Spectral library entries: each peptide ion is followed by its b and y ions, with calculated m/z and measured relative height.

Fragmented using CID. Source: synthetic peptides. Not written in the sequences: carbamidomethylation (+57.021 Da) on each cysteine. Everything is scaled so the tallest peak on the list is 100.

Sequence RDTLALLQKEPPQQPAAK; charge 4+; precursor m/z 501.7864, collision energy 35
193.624(3) (y4^2+)
218.150(1) (y2)
243.637(2) (b4^2+)
257.653(1) (y5^2+)
279.156(5) (b5^2+)
321.682(3) (y6^2+)
335.698(29) (b6^2+)
347.213(1) (b9^3+)
370.208(7) (y7^2+)
373.183(2) (b3)
386.240(45) (y4)
390.228(2) (b10^3+)
392.240(87) (b7^2+)
407.891(13) (y11^3+)
418.735(31) (y8^2+)
422.579(4) (b11^3+)
445.586(63) (y12^3+)
454.930(8) (b12^3+)
456.269(10) (b8^2+)
483.256(59) (y9^2+)
486.267(15) (b4)
497.616(5) (b13^3+)
514.298(22) (y5)
520.317(7) (b9^2+)
540.302(18) (b14^3+)
547.304(39) (y10^2+)
557.304(66) (b5)
584.838(40) (b10^2+)
596.332(3) (b16^3+)
611.333(100) (y11^2+)
620.011(4) (b17^3+)
633.364(19) (b11^2+)
642.357(7) (y6)
667.875(100) (y12^2+)
670.388(92) (b6)
681.891(2) (b12^2+)
724.417(18) (y13^2+)
739.410(6) (y7)
745.920(12) (b13^2+)
759.936(6) (y14^2+)
783.472(9) (b7)
809.949(5) (b14^2+)
836.462(6) (y8)
911.531(4) (b8)

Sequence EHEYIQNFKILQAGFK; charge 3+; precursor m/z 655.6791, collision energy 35
422.240(20) (y4)
452.784(10) (y8^2+)
526.319(10) (y9^2+)
531.238(20) (b8^2+)
550.298(20) (y5)
583.340(30) (y10^2+)
647.369(10) (y11^2+)
663.382(60) (y6)
672.299(20) (b5)
776.466(100) (y7)
785.443(20) (y13^2+)
800.357(10) (b6)
836.428(20) (b14^2+)
904.561(40) (y8)
914.400(20) (b7)
1061.469(30) (b8)

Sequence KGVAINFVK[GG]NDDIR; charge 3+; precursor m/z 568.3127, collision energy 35
175.119(4) (y1)
285.192(2) (b3)
288.203(82) (y2)
292.182(1) (b6^2+)
356.229(4) (b4)
365.716(6) (b7^2+)
403.230(6) (y3)
415.250(2) (b8^2+)
437.723(17) (y6^2+)
469.313(13) (b5)
487.257(11) (y7^2+)
518.257(9) (y4)
536.319(15) (b9^2+)
560.791(4) (y8^2+)
583.356(13) (b6)
593.341(2) (b10^2+)
617.812(7) (y9^2+)
632.300(44) (y5)
650.854(13) (b11^2+)
674.354(3) (y10^2+)
708.367(100) (b12^2+)
709.873(9) (y11^2+)
730.425(31) (b7)
759.407(3) (y12^2+)
764.910(3) (b13^2+)
787.918(23) (y13^2+)
829.493(28) (b8)
874.438(33) (y6)
973.506(2) (y7)
1071.631(2) (b9)

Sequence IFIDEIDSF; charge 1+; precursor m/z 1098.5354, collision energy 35
368.145(2) (y3)
374.244(4) (b3)
481.229(4) (y4)
489.271(14) (b4)
610.272(11) (y5)
618.313(99) (b5)
725.299(16) (y6)
731.397(95) (b6)
838.383(21) (y7)
846.424(98) (b7)
933.456(100) (b8)
985.451(4) (y8)

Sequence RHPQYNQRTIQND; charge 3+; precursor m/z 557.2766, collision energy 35
248.088(7) (y2)
260.143(2) (b4^2+)
294.167(12) (b2)
341.675(5) (b5^2+)
376.146(4) (y3)
398.696(7) (b6^2+)
437.723(2) (y7^2+)
462.725(18) (b7^2+)
489.230(2) (y4)
494.744(1) (y8^2+)
519.279(6) (b4)
540.776(13) (b8^2+)
590.278(1) (y5)
591.300(5) (b9^2+)
647.842(44) (b10^2+)
682.342(2) (b5)
688.831(18) (y11^2+)
711.871(100) (b11^2+)
746.379(3) (y6)
768.893(20) (b12^2+)
796.385(2) (b6)

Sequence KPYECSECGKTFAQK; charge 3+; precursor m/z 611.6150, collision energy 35
226.155(3) (b2)
275.171(1) (y2)
346.208(4) (y3)
389.218(1) (b3)
390.224(3) (y7^2+)
447.687(2) (b7^2+)
470.239(17) (y8^2+)
493.277(4) (y4)
518.261(3) (b4)
534.761(1) (y9^2+)
578.277(2) (y10^2+)
594.325(20) (y5)
658.292(10) (y11^2+)
670.784(3) (b11^2+)
678.292(2) (b5)
722.420(12) (y6)
744.318(3) (b12^2+)
765.324(3) (b6)
779.441(11) (y7)
804.345(24) (y13^2+)
843.866(17) (b14^2+)
852.871(100) (y14^2+)
894.366(9) (b7)
939.472(4) (y8)
1054.397(2) (b8)
1111.418(3) (b9)

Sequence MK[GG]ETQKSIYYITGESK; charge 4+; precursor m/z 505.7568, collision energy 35
187.596(1) (b2^2+)
234.145(6) (y2)
261.132(17) (y5^2+)
302.642(1) (b4^2+)
317.674(10) (y6^2+)
363.187(2) (y3)
366.671(1) (b5^2+)
374.186(2) (b2)
399.206(7) (y7^2+)
408.541(3) (b9^3+)
420.209(31) (y4)
430.718(1) (b6^2+)
462.896(11) (b10^3+)
472.917(6) (y12^3+)
474.234(2) (b7^2+)
480.737(3) (y8^2+)
521.257(81) (y5)
530.776(5) (b8^2+)
534.273(56) (b12^3+)
537.279(3) (y9^2+)
549.614(2) (y14^3+)
580.795(5) (y10^2+)
596.294(3) (b14^3+)
604.276(3) (b4)
612.308(56) (b9^2+)
625.305(5) (b15^3+)
630.327(6) (y15^3+)
634.341(13) (y6)
644.843(3) (y11^2+)
693.840(100) (b10^2+)
732.334(2) (b5)
750.382(22) (b11^2+)
797.404(3) (y7)
800.906(1) (b12^2+)

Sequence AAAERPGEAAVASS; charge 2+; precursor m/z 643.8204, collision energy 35
193.082(2) (y2)
264.119(5) (y3)
327.172(2) (b7^2+)
343.161(2) (b4)
363.187(3) (y4)
391.693(2) (b8^2+)
427.212(2) (b9^2+)
434.225(2) (y5)
462.730(14) (b10^2+)
472.743(2) (y10^2+)
499.262(18) (b5)
505.262(5) (y6)
512.265(55) (b11^2+)
537.265(3) (y11^2+)
547.783(100) (b12^2+)
572.783(8) (y12^2+)
591.299(83) (b13^2+)
596.315(3) (b6)
608.302(4) (y13^2+)
634.304(27) (y7)
782.379(10) (b8)
788.378(11) (y9)
853.416(6) (b9)
924.453(21) (b10)
944.480(5) (y10)
1023.522(46) (b11)
1094.559(19) (b12)